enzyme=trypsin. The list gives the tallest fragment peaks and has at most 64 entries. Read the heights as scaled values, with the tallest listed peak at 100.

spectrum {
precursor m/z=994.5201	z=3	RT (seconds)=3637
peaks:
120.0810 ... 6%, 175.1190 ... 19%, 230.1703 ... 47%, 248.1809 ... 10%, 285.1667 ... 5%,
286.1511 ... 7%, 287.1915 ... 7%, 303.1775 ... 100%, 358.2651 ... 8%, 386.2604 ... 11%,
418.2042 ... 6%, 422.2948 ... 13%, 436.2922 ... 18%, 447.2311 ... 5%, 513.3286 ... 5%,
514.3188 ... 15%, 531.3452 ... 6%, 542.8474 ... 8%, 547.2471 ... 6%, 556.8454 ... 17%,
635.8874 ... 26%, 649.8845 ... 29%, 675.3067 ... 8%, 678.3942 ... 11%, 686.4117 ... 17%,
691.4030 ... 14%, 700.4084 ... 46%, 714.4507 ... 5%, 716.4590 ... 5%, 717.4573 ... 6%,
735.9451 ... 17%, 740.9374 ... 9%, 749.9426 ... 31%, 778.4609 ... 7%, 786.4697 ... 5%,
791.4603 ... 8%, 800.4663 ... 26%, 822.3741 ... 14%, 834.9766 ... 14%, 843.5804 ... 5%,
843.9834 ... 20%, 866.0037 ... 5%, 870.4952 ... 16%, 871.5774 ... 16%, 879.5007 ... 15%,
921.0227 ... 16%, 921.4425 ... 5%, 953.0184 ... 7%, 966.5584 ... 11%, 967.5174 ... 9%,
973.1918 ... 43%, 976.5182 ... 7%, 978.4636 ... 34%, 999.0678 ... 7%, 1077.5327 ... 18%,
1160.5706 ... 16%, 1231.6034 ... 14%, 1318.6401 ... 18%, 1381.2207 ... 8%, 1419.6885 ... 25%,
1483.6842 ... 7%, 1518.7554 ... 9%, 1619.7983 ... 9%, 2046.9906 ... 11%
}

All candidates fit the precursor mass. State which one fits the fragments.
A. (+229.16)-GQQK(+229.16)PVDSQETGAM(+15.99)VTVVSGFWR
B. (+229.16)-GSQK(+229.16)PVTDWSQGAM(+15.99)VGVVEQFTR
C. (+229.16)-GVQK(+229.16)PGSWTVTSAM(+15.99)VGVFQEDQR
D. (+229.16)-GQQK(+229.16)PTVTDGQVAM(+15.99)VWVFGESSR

The answer is C.

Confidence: 99%
Peak identities:
120.0810 imm F
175.1190 y1
230.1703 cleaved tag
285.1667 y2-H2O
286.1511 y2-NH3
287.1915 b1
303.1775 y2
358.2651 a2
386.2604 b2
418.2042 y3
436.2922 b4(2+)
513.3286 b6(2+)
514.3188 b3
547.2471 y4
556.8454 b7(2+)
649.8845 b8(2+)
675.3067 y5
691.4030 b9-H2O(2+)
700.4084 b9(2+)
740.9374 b10-H2O(2+)
749.9426 b10(2+)
791.4603 b11-H2O(2+)
800.4663 b11(2+)
822.3741 y6
834.9766 b12-H2O(2+)
843.5804 a4
843.9834 b12(2+)
870.4952 b13-H2O(2+)
871.5774 b4
879.5007 b13(2+)
921.4425 y7
953.0184 b14(2+)
973.1918 p-CH4SO(3+)
978.4636 y8
1077.5327 y9
1160.5706 y10-CH4SO
1231.6034 y11-CH4SO
1318.6401 y12-CH4SO
1419.6885 y13-CH4SO
1483.6842 y13
1518.7554 y14-CH4SO
1619.7983 y15-CH4SO
2046.9906 y19-CH4SO